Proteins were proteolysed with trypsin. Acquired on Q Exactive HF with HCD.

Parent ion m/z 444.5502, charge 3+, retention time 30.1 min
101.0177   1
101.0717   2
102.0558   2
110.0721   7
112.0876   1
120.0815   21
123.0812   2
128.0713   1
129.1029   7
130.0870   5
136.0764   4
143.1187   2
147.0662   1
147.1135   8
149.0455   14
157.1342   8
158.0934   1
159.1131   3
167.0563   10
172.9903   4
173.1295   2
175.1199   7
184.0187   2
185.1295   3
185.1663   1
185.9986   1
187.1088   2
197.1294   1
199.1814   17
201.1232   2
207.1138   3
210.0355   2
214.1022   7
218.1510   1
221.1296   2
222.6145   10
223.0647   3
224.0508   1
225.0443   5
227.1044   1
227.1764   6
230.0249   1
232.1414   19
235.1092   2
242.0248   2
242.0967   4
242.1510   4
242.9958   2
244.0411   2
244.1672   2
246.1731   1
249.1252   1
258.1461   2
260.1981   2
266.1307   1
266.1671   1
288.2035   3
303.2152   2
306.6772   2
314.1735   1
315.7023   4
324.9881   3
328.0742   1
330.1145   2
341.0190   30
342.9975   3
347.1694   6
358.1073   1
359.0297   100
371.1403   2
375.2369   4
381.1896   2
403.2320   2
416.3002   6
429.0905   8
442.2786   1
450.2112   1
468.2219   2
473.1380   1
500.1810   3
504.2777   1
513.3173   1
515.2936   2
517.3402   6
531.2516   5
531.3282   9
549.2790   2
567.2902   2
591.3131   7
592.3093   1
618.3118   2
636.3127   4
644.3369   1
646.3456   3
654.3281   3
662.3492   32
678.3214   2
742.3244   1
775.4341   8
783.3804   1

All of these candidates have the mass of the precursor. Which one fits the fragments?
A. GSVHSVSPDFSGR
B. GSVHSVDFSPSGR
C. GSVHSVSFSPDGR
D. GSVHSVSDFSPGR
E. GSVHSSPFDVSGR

It's C: GSVHSVSFSPDGR. Matched b and y ions per candidate: 7 for A, 5 for B, 11 for C, 7 for D and 4 for E.

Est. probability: 99%
Ion assignments: immonium H (110.0721); immonium R-NH3 (112.0876); immonium F (120.0815); y1-NH3 (158.0934); y1 (175.1199); y4-NH3^2+ (214.1022); y4^2+ (222.6145); y2 (232.1414); y5^2+ (266.1307); y3 (347.1694); b4 (381.1896); b5-H2O (450.2112); b5 (468.2219); y5 (531.2516); b6-H2O (549.2790); b6 (567.2902); b7-H2O (636.3127); b7 (654.3281); y6 (678.3214); b8-H2O (783.3804)